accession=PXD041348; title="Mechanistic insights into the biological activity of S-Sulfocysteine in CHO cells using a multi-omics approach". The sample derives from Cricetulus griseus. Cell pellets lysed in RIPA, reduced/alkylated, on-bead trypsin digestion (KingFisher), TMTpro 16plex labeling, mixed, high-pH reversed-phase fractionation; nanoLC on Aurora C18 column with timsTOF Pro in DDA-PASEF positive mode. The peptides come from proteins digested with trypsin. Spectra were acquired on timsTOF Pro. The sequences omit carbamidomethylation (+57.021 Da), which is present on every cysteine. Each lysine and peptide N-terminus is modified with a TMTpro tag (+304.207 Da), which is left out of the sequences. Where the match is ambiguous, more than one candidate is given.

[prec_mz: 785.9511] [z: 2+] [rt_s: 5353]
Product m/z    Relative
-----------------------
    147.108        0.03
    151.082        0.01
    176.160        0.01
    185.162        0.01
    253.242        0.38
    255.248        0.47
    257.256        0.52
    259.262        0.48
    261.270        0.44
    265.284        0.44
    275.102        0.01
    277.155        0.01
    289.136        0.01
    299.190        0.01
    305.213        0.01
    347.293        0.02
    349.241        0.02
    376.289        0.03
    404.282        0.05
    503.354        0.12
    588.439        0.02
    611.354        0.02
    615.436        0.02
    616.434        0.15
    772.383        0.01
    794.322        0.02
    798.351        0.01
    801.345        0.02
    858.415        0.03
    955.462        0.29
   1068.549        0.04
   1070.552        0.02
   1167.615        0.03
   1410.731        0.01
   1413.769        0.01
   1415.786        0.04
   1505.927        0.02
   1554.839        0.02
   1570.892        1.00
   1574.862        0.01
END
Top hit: VVIPSCCK
Posterior probability: 99%
Theoretical neutral mass: 1569.8868 Da; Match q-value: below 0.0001
Assignments: whole tag (305.213), a1+ (376.289), b1+ (404.282), b2+ (503.354), a3+ (588.439), y2+ (611.354), b3+ (616.434), y4+ (858.415), y5+ (955.462), y6+ (1068.549), y7+ (1167.615), parent+ (1570.892)